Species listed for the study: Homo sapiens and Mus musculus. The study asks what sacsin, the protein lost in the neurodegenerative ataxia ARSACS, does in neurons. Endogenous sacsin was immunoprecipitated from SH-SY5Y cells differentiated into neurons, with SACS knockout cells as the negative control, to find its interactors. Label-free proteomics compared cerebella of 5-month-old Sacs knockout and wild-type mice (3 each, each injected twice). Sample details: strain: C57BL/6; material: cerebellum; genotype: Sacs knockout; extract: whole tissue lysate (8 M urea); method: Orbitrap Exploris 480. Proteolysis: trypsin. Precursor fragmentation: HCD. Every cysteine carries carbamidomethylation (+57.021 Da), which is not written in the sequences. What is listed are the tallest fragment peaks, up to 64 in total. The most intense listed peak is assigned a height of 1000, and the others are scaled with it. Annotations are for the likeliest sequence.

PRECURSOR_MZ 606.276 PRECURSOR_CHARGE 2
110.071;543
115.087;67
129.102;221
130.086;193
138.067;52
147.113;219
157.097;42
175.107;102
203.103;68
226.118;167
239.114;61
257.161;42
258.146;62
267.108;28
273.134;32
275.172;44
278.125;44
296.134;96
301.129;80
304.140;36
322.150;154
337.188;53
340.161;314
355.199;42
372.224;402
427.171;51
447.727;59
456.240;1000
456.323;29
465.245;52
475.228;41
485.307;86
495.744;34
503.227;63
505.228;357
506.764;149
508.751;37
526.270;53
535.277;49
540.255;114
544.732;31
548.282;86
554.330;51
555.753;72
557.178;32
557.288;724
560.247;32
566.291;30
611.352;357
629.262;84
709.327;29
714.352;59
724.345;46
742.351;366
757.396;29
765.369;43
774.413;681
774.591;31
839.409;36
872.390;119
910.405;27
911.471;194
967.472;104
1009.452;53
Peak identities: y1 +K (147.113) | y2 +Q (275.172) | y3 +P (372.224) | y4 +L (485.307) | y6 +GS[Phospho] (709.327) | y7 +Y (872.390) | y8 +H (1009.452) | y8^2+ (505.228) | y9^2+ +T (555.753) | b2 +TT (203.103) | b3 +H (340.161) | b4 +Y (503.227) | b5 +G (560.247) | y1-H2O (129.102) | y1-NH3 (130.086) | y2-H2O (257.161) | y2-NH3 (258.146) | y3-NH3 (355.199) | y5-H3PO4 (554.330) | y6-H3PO4 (611.352) | y7-H3PO4 (774.413) | y8-H3PO4 (911.471) | y8-H3PO4^2+ (456.240) | y9-H3PO4^2+ (506.764) | b3-H2O (322.150) | b6-H3PO4 (629.262) | b7-H3PO4 (742.351) | b8-H3PO4 (839.409) | b9-H3PO4 (967.472) | a2 (175.107) | a4 (475.228) | prec-H3PO4^2+ (557.288) | int. PQ (226.118) | int. TH (239.114) | int. HY-CO (273.134) | int. HY (301.129) | imm. H (110.071)
Sequence: TTHYGS[Phospho]LPQK, 0.99
Modified residues: phosphorylation on S6
Molecular formula: C50H79N14O19P
Calculated mass: 1210.5384 Da
Matched intensity: 85%
Bond coverage: 9 of 9
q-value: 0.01
From protein: Myelin basic protein (Mbp, P04370)
Location: 196-205
Species: Mus musculus
Order not shown by the fragments: none